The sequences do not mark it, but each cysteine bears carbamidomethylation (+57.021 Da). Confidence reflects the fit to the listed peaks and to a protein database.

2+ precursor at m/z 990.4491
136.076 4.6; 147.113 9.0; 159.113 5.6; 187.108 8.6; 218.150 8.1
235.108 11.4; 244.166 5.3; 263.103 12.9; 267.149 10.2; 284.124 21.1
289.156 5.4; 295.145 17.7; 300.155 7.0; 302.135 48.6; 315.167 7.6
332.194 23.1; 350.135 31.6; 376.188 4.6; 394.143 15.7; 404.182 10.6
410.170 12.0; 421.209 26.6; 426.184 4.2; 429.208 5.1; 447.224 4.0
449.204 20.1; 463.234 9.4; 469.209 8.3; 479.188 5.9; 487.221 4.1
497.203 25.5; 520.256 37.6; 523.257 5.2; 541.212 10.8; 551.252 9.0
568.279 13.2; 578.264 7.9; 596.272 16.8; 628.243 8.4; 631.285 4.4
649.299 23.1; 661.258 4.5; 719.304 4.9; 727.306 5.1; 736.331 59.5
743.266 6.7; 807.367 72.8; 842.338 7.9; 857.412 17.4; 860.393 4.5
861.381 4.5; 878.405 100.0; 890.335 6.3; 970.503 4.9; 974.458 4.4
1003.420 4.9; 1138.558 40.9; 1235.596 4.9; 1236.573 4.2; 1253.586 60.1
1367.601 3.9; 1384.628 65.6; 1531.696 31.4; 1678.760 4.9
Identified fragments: y1 +K at 147.113 | y2 +A at 218.150 | y3 +N at 332.194 | y4 +M at 463.234 | y5 +G at 520.256 | y6 +E at 649.299 | y7 +S at 736.331 | y8 +A at 807.367 | y9 +A at 878.405 | y11 +FL at 1138.558 | y12 +D at 1253.586 | y13 +M at 1384.628 | y14 +F at 1531.696 | y15 +F at 1678.760 | b2 +VS at 187.108 | b3 +D at 302.135 | b4 +F at 449.204 | b5 +F at 596.272 | b6 +M at 727.306 | b7 +D at 842.338 | y3-NH3 at 315.167 | y6-H2O at 631.285 | y7-NH3 at 719.304 | y9-H2O at 860.393 | y9-NH3 at 861.381 | y10-NH3 at 974.458 | y13-NH3 at 1367.601 | b3-H2O at 284.124 | b5-H2O at 578.264 | a2 at 159.113 | a4 at 421.209 | a5 at 568.279 | int(DF-CO) at 235.108 | int(DF) at 263.103 | int(FF-CO) at 267.149 | int(FF) at 295.145 | int(SDF) at 350.135 | int(DFL) at 376.188 | int(FMD) at 394.143 | int(DFF) at 410.170 | int(FFM) at 426.184 | int(DFLA) at 447.224 | int(SDFF) at 497.203 | int(DFFM) at 541.212
Top hit: VSDFFMDFLAASEGMNAK [99%]
PTMs: none; Elemental formula: C88H130N20O28S2; Monoisotopic mass: 1978.8805 Da; Precursor mass error: +1.6 ppm; Share of listed intensity explained: 87%; Bonds covered: 15 of 17; Protein match: Nucleoid-associated protein plu2870 (plu2870, P60054); Protein's organism: Photorhabdus laumondii

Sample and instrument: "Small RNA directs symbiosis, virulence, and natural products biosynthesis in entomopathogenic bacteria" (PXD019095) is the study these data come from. The specimen is from Photorhabdus laumondii. The digestion used trypsin. MS instrument: Q Exactive.